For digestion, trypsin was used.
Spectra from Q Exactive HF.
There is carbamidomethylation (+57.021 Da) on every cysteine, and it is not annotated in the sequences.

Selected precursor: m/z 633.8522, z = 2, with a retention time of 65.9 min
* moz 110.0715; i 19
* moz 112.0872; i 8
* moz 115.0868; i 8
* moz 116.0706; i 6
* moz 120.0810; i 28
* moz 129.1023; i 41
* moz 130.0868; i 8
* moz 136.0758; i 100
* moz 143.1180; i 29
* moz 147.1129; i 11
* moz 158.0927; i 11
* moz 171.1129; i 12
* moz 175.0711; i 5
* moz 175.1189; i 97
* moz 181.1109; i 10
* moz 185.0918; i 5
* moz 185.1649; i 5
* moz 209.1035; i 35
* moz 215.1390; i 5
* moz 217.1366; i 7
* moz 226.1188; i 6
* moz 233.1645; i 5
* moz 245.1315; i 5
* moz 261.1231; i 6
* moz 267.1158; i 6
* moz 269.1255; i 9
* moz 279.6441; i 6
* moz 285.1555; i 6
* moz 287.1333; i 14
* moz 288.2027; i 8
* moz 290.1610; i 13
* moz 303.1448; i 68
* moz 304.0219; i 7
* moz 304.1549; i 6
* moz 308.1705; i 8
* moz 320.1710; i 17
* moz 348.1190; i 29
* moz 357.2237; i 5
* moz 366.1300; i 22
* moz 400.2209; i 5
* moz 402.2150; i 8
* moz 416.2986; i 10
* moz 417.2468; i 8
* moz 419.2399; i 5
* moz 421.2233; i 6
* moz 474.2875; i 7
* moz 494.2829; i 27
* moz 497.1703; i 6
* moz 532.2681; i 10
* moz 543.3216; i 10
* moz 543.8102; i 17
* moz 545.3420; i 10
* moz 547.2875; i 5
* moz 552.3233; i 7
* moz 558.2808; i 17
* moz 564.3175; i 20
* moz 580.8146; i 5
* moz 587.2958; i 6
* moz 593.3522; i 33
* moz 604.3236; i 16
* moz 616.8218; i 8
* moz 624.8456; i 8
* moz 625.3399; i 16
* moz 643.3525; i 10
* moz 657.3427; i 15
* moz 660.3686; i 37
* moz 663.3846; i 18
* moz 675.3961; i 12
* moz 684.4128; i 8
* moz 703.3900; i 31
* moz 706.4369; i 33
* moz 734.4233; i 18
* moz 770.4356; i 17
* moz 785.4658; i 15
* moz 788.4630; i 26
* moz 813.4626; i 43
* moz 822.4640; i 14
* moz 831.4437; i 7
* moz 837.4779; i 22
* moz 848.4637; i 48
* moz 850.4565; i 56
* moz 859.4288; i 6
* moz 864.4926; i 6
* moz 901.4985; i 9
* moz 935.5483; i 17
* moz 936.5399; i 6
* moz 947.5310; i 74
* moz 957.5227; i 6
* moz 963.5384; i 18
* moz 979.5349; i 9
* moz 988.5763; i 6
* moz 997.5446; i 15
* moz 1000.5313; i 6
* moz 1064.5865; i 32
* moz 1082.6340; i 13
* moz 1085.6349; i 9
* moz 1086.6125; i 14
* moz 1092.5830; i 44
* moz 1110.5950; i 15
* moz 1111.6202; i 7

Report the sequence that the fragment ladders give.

Precursor record: m/z 633.8522 | charge 2+ | neutral mass 1265.690 Da.

y ladder, read from the C-terminal end, beginning with water plus a proton (19.018):
y1 175.1189: +156.1011 = R
y3 417.2468: +242.1279 = a gap that could be E + L/I, or K + N
y4 564.3175: +147.0707 = F
y5 663.3846: +99.0671 = V
y6 734.4233: +71.0387 = A
y7 848.4637: +114.0404 = N
y8 947.5310: +99.0673 = V
Mass difference, last y ion to MH+: 319.17 = a gap that could be R + Y

b series, N-terminal residue first, counted from a proton (1.007):
b2 320.1710: +319.1637 = a gap that could be R + Y
b3 419.2399: +99.0689 = V
b5 604.3236: +185.0837 = a gap that could be A + N, or G + Q
b6 703.3900: +99.0664 = V
b7 850.4565: +147.0665 = F
b8 963.5384: +113.0819 = L/I
b9 1092.5830: +129.0446 = E
Difference between MH+ less water and the last b ion: 156.10 = R

Result: (319.1637 Da)VNAVFLER, incomplete where a mass is shown. Leu and Ile weigh the same, so both are written L.

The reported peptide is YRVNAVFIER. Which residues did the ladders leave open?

The gap of 319.1637 is YR, calculated 319.164.
The peptide's calculated mass is 1265.688 Da.

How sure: very high, 99%
Identified fragments: 136.0758 -> Y immonium; 175.1189 -> y(1); 947.5310 -> y(8); 303.1448 -> b(2)-NH3; 850.4565 -> b(7); 848.4637 -> y(7); 1092.5830 -> b(9); 1064.5865 -> a(9); 703.3900 -> b(6); 143.1180 -> int. AV-CO; 120.0810 -> F immonium; 564.3175 -> y(4); 963.5384 -> b(8); 734.4233 -> y(6); 663.3846 -> y(5); 320.1710 -> b(2); 543.8102 -> y(9)-NH3^2; 935.5483 -> a(8); 625.3399 -> p-NH3^2; 604.3236 -> b(5); 1086.6125 -> y(9)-NH3; 287.1333 -> y(2)-NH3; 822.4640 -> a(7); 171.1129 -> int. AV; 675.3961 -> a(6); 158.0927 -> y(1)-NH3; 543.3216 -> y(9)-H2O^2; 1085.6349 -> y(9)-H2O; 402.2150 -> b(3)-NH3; 417.2468 -> y(3); 112.0872 -> R-NH3 immonium; 624.8456 -> p-H2O^2; 552.3233 -> y(9)^2; 831.4437 -> y(7)-NH3; 285.1555 -> int. VNA; 587.2958 -> b(5)-NH3; 419.2399 -> b(3); 547.2875 -> y(4)-NH3; 400.2209 -> y(3)-NH3
Likely interfering peptide: DSYMLVHVM[+15.9949]R (2+), giving 366.1300 -> b(3); 421.2233 -> y(3); 497.1703 -> b(4); 558.2808 -> y(4); 770.4356 -> y(6)